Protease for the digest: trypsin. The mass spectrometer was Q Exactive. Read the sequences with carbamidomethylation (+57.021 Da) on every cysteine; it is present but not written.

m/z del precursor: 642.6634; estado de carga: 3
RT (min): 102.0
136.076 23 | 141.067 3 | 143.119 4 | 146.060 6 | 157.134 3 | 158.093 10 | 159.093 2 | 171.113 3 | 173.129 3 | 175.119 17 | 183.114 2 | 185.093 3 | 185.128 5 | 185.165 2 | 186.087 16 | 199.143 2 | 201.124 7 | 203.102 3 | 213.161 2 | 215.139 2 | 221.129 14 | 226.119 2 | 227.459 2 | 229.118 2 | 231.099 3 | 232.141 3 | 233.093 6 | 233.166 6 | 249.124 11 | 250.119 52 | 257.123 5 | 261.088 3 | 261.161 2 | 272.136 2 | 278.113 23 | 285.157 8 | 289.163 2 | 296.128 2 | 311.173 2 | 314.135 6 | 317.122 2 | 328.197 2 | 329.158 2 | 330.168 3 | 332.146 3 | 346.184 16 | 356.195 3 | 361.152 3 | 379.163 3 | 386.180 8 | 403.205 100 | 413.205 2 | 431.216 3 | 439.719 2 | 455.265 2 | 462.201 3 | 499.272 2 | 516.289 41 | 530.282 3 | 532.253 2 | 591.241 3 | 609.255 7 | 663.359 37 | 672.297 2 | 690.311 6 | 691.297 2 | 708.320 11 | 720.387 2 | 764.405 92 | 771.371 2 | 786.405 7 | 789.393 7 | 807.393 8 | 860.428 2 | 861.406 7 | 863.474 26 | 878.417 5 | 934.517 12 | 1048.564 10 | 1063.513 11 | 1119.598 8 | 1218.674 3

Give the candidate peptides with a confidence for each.
#1 NYTTEVVANAVTFLGGGGR (prob. 99%)

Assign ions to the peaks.
136.08 immonium Y
143.12 int(VA-CO)
158.09 y1-NH3
171.11 int(VA)
173.13 int(VT-CO)
175.12 y1
183.11 int(VT-H2O)
185.09 int(TT-H2O)
186.09 int(AN)
199.14 int(VV)
201.12 int(VT)
203.10 int(TT)
221.13 int(TF-CO)
229.12 int(EV)
231.10 int(TE)
232.14 y2
233.17 int(FL-CO)
249.12 int(TF)
250.12 a2
257.12 int(ANA)
261.09 b2-NH3
261.16 int(FL)
272.14 y3-NH3
278.11 b2
285.16 int(VAN)
289.16 y3
314.14 int(TTE-H2O)
329.16 y4-NH3
330.17 int(TEV)
332.15 int(TTE)
346.18 y4
356.20 int(VANA)
361.15 b3-H2O
379.16 b3
386.18 y5-NH3
403.21 y5
431.22 int(TTEV)
462.20 b4-H2O
499.27 y6-NH3
516.29 y6
591.24 b5-H2O
609.26 b5
663.36 y7
690.31 b6-H2O
691.30 b6-NH3
708.32 b6
764.41 y8
789.39 b7-H2O
807.39 b7
860.43 b8-H2O
861.41 b8-NH3
863.47 y9
878.42 b8
934.52 y10
1048.56 y11
1063.51 b10
1119.60 y12
1218.67 y13